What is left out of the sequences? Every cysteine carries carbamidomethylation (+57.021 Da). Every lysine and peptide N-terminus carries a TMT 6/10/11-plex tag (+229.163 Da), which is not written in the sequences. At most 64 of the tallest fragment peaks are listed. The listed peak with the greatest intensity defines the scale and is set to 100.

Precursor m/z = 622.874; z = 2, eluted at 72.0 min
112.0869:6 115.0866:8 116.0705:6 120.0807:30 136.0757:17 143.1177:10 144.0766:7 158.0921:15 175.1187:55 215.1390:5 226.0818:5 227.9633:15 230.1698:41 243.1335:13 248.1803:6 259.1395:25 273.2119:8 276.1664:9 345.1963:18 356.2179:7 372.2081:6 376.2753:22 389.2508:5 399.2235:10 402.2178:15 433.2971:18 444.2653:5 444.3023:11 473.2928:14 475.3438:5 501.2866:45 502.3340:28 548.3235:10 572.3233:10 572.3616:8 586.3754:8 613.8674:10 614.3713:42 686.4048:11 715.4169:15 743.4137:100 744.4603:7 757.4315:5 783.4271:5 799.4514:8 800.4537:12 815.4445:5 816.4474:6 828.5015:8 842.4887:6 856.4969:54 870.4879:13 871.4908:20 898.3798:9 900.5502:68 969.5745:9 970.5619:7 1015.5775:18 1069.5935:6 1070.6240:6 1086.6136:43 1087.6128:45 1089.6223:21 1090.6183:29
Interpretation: DGVIELITR
Confidence: almost certain, 99%
Elemental formula: C52[13C]4H98N13[15N]O17
Calculated mass: 1243.7339 Da
Share of listed intensity explained: 57%
Taxon: Drosophila melanogaster
Residues the ladder does not order: none
Annotation: 175.12 -> y1, 276.17 -> y2, 389.25 -> y3, 502.33 -> y4, 744.46 -> y6, 900.55 -> y8, 345.20 -> b1, 402.22 -> b2, 501.29 -> b3, 614.37 -> b4, 743.41 -> b5, 856.50 -> b6, 969.57 -> b7, 1070.62 -> b8, 158.09 -> y1-NH3, 259.14 -> y2-NH3, 473.29 -> a3, 586.38 -> a4, 715.42 -> a5, 828.50 -> a6, 613.87 -> precursor-H2O 2+, 215.14 -> int. IT, 243.13 -> int. IE, 356.22 -> int. IEL, 399.22 -> int. GVIE, 112.09 -> imm(R-NH3), 230.17 -> whole tag

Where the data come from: Sample from Drosophila melanogaster. Protein digestion was performed with trypsin. The mass spectrometer used was Orbitrap Fusion, with HCD as the fragmentation method.